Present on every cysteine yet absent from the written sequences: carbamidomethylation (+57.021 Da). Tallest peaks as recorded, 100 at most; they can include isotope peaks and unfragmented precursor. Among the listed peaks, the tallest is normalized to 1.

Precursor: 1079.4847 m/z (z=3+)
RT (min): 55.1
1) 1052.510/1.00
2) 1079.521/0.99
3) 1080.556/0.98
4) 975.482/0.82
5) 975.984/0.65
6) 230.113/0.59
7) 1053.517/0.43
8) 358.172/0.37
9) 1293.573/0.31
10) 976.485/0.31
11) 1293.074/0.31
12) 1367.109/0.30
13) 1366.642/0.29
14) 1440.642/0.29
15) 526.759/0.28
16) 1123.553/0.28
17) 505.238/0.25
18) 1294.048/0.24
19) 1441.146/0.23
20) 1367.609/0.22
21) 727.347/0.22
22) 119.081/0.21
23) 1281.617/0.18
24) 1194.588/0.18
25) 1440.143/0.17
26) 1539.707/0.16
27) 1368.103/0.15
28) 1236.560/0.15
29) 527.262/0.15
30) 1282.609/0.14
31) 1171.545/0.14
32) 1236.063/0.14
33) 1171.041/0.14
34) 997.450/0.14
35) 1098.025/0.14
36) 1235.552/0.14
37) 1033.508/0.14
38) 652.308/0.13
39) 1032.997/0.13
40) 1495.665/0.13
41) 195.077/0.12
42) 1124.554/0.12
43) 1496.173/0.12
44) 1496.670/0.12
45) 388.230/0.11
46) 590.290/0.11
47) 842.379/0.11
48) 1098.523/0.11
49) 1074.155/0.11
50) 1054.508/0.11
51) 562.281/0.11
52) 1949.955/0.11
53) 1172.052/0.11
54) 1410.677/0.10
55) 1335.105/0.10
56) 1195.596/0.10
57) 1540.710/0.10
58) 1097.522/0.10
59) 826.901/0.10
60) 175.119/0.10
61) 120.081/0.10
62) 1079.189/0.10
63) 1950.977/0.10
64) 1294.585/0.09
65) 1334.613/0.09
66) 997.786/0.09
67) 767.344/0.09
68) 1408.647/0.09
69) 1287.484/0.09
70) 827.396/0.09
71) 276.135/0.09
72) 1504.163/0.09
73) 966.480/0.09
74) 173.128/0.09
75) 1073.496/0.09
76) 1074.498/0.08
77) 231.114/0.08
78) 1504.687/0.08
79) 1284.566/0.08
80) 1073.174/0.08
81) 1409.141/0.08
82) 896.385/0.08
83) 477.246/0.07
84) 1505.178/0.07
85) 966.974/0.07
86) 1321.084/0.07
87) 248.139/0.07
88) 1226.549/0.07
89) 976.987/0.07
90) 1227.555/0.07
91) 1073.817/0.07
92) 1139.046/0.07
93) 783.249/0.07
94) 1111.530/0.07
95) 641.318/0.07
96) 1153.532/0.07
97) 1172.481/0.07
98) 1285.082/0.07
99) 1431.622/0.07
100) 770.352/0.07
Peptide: TQQFFDEM(+15.99)EDPSLLEESAAPLDHSDVNR - 99%
Modifications: oxidation on M8
Monoisotopic mass: 3235.4252 Da
Error: +2.2 ppm
Bond coverage: 21 of 27
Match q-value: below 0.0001
Fragment ions: 120.08 is immonium F | 175.12 is y1 | 230.11 is b2 | 231.11 is b2 iso1 | 248.14 is internal-QF-CO | 276.14 is internal-QF | 358.17 is b3 | 388.23 is y3 | 477.25 is a4 | 505.24 is b4 | 526.76 is y9^2 | 527.26 is y9^2 iso1 | 562.28 is y10^2 | 590.29 is y5 | 641.32 is y12^2 | 652.31 is b5 | 727.35 is y6 | 767.34 is b6 | 770.35 is y14^2 | 826.90 is y15^2 | 827.40 is y15^2 iso1 | 842.38 is y7 | 896.39 is b7 | 966.48 is y18-H2O^2 | 966.97 is y18-H2O^2 iso1 | 975.48 is y18^2 | 975.98 is y18^2 iso1 | 976.49 is y18^2 iso2 | 976.99 is y18^2 iso3 | 1033.00 is y19^2 | 1033.51 is y19^2 iso1 | 1052.51 is y9 | 1053.52 is y9 iso1 | 1073.50 is precursor-H2O^3 | 1073.82 is precursor-NH3^3 | 1074.16 is precursor-NH3^3 iso1 | 1074.50 is precursor-NH3^3 iso2 | 1097.52 is y20^2 | 1098.03 is y20^2 iso1 | 1098.52 is y20^2 iso2 | 1123.55 is y10 | 1124.55 is y10 iso1 | 1171.04 is y21^2 | 1171.55 is y21^2 iso1 | 1172.05 is y21^2 iso2 | 1194.59 is y11 | 1195.60 is y11 iso1 | 1226.55 is y22-H2O^2 | 1235.55 is y22^2 | 1236.06 is y22^2 iso1 | 1236.56 is y22^2 iso2 | 1281.62 is y12 | 1284.57 is y23-NH3^2 | 1287.48 is b10 | 1293.07 is y23^2 | 1293.57 is y23^2 iso1 | 1410.68 is y13 | 1440.14 is y25^2 | 1440.64 is y25^2 iso1 | 1441.15 is y25^2 iso2 | 1495.67 is y26-NH3^2 | 1496.17 is y26-NH3^2 iso1 | 1496.67 is y26-NH3^2 iso2 | 1504.16 is y26^2 | 1539.71 is y14 | 1540.71 is y14 iso1 | 1949.96 is y18

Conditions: The sample is from Scophthalmus maximus. Sample conditions: material: liver lipid droplets; time: 48 hours post-injection; treatment: PBS injection (control). Digestion of the proteins employed trypsin. The mass spectrometer used was Q Exactive HF, with HCD as the fragmentation method.